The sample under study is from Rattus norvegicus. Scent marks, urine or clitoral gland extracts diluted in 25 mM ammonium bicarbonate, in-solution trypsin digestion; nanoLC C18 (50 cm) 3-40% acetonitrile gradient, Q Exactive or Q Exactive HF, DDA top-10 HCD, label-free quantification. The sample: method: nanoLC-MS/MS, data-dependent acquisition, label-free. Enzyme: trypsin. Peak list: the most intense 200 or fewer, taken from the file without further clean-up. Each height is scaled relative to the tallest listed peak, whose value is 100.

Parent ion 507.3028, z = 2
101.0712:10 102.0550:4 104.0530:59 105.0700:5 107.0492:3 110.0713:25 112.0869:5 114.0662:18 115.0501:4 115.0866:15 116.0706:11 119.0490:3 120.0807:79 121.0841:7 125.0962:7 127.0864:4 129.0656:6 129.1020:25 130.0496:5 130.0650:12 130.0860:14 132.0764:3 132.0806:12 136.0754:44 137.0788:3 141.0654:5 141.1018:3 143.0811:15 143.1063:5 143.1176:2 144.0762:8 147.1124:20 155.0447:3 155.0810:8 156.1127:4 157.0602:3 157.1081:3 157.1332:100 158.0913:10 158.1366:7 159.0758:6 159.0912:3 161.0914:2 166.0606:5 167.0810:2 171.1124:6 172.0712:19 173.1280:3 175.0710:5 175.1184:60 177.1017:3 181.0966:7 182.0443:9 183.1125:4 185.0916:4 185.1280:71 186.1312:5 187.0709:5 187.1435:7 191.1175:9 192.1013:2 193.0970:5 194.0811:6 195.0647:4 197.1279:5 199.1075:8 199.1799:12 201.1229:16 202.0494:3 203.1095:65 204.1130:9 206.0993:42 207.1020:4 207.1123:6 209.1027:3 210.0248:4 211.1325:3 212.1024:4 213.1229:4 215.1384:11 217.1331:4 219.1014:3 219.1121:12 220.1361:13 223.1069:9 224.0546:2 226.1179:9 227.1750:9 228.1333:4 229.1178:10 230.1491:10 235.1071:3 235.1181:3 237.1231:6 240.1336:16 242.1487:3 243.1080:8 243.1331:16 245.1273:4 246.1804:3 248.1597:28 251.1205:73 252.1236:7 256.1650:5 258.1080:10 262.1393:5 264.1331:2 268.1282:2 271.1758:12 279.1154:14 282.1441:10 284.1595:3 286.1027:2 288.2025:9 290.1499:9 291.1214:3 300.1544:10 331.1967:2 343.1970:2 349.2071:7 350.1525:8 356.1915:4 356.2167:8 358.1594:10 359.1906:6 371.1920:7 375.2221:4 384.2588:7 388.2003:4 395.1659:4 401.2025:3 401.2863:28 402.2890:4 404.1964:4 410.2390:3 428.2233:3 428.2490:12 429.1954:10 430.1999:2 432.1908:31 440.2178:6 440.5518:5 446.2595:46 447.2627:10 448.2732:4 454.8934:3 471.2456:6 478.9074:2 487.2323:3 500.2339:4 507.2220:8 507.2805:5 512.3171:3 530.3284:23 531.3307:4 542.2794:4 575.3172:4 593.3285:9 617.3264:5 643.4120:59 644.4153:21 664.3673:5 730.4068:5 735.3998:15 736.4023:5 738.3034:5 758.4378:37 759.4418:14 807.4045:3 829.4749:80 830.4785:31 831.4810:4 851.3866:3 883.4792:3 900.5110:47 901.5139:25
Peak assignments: 175.1184 (y1), 288.2025 (y2), 401.2863 (y3), 530.3284 (y4), 643.4120 (y5), 129.0656 (b1), 258.1080 (b2), 371.1920 (b3), 157.1081 (y1-18), 158.0913 (y1-17), 271.1758 (y2-17), 384.2588 (y3-17), 512.3171 (y4-18), 101.0712 (a1), 343.1970 (a3), 102.0550 (E immonium), 112.0869 (R-17 immonium), 402.2890 (y3 M+1), 531.3307 (y4 M+1), 644.4153 (y5 M+1)
Ranking:
1. (cam)-AEILEILR 0.35
Observed mass: 1012.591 Da